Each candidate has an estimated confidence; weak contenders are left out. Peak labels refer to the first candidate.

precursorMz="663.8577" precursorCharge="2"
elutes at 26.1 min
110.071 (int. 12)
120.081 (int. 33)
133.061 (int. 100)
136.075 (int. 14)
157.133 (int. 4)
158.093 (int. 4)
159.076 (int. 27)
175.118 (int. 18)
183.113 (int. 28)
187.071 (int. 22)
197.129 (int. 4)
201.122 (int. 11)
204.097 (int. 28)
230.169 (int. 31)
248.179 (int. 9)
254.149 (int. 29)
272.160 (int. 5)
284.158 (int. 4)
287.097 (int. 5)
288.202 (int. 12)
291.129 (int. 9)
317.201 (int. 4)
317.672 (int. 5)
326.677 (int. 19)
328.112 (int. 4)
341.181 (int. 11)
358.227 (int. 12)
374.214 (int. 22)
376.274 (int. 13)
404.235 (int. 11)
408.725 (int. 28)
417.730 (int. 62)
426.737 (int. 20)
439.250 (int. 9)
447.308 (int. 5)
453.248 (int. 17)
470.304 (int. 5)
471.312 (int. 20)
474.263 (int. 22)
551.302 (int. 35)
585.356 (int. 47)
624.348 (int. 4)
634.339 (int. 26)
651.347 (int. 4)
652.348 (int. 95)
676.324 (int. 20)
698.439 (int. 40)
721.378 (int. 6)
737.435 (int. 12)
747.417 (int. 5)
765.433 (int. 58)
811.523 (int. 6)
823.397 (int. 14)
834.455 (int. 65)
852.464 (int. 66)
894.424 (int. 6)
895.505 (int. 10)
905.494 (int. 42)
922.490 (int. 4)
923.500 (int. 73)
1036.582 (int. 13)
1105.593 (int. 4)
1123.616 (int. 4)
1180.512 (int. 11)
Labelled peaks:
133.061: y1
652.348: b4
923.500: b7
852.464: b6
834.455: b6-H2O
765.433: b5
905.494: b7-H2O
551.302: b3
120.081: F immonium
230.169: cleaved tag
254.149: internal-LSA-H2O
204.097: y2
183.113: internal-LS-H2O
159.076: internal-SA
634.339: b4-H2O
187.071: y2-NH3
1036.582: b8
737.435: a5
201.122: internal-LS
404.235: b2
895.505: a7
291.129: y3
272.160: internal-LSA
747.417: b5-H2O
1123.616: b9
317.201: b1
Peptide candidates:
#1 (+229.16)-SSFTLSALSAN	confident
Modified residues: a TMT 6/10/11-plex tag on the N-terminus
Precursor mass error: -1.6 ppm
Explained intensity: 61%
Peptide ends: one end was not made by the enzyme
Residues the ladder does not order: none

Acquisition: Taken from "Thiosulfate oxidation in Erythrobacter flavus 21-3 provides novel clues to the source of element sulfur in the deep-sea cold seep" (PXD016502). Organism of origin: Qipengyuania flava. Protease used: trypsin. These are HCD spectra acquired on Q Exactive Plus.